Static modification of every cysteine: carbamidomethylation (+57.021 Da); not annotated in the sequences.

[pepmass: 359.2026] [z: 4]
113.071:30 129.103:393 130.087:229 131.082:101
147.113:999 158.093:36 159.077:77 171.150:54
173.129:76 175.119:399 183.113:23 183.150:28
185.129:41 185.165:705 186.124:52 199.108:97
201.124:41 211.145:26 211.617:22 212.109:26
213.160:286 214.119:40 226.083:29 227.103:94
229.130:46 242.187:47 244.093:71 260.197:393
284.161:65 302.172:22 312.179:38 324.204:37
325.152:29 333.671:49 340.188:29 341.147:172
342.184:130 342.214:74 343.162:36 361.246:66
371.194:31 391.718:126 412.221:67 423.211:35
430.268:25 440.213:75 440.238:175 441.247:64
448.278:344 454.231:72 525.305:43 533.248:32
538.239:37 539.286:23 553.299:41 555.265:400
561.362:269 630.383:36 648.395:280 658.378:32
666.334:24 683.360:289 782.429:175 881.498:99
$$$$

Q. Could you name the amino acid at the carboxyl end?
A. Residue: lysine (K).

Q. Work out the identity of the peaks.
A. y1 +K at 147.113 | y2 +L at 260.197 | y3 +T at 361.246 | y4 +S at 448.278 | y5 +L at 561.362 | y6 +S at 648.395 | b2 +(ac)-SP at 227.103 | y1-H2O at 129.103 | y1-NH3 at 130.087 | y2-H2O at 242.187 | y4-H2O at 430.268 | y6-H2O at 630.383 | a2 at 199.108 | internal LST-H2O at 284.161 | internal LST at 302.172

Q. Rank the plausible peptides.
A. (ac)-SPFLEGLSLSTLK
Posterior probability: 99%

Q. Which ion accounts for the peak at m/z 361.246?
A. The annotation at m/z 361.246 is y3, which stands for the last 3 residues (TLK), charge 1+.